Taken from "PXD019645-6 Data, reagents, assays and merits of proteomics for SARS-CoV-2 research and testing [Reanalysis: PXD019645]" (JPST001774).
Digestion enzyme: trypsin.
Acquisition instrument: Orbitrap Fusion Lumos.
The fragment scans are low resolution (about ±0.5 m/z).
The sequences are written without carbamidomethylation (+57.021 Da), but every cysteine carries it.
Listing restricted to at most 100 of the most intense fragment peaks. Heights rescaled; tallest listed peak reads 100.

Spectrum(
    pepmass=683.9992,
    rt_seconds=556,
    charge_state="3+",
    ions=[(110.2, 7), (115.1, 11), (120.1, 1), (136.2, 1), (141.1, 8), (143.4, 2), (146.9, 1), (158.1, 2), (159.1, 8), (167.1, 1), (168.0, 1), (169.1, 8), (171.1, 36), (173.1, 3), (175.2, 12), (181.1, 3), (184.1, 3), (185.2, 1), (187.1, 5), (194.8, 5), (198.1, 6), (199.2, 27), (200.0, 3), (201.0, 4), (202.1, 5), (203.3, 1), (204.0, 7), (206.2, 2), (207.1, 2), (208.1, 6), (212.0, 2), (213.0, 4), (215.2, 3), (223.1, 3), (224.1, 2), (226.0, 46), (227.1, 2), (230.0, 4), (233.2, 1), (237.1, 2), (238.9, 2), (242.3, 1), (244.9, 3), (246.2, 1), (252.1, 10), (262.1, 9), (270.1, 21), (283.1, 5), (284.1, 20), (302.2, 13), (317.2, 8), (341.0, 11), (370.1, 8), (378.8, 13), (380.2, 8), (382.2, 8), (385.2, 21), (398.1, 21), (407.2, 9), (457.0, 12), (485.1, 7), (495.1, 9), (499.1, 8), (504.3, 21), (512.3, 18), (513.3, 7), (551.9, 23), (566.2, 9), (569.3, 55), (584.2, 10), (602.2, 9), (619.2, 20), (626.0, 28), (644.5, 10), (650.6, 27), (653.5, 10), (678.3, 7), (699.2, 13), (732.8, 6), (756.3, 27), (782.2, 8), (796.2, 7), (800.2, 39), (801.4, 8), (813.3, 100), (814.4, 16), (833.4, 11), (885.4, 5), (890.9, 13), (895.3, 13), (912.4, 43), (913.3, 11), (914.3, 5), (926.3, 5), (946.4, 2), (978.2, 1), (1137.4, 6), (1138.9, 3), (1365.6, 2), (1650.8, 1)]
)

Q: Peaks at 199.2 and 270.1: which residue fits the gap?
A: It works out to 70.9, which fits alanine (A) (residue mass 71.0).

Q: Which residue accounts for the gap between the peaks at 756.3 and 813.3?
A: They sit 57.0 apart, and that matches glycine (G) (residue mass 57.0).

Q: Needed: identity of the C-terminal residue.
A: The residue is arginine (R).

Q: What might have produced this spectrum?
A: TPADGGSVDLPQVGHDELSR, near certain

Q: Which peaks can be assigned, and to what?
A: 110.2 imm H, 158.1 y1-NH3, 171.1 a2, 175.2 y1, 181.1 b2-H2O, 199.2 b2, 252.1 b3-H2O, 262.1 y2, 270.1 b3, 378.8 y6++, 380.2 y10+++, 385.2 b4, 407.2 y7++, 457.0 b10++ or y8++, 499.1 b6, 504.3 y4, 569.3 y10++, 602.2 y5-NH3, 619.2 y5 or b13++, 626.0 y11++, 650.6 y19+++, 732.8 y13++, 756.3 y6, 800.2 b9, 801.4 b9 isotope, 813.3 y7, 814.4 y7 isotope, 833.4 y16++, 890.9 y17++, 912.4 y8, 926.3 y18++, 1137.4 y10, 1365.6 y12

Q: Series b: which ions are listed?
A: b2, b3, b4, b6 and b9.

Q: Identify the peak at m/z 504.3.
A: m/z 504.3 is y4: the last 4 residues (ELSR), charge 1+.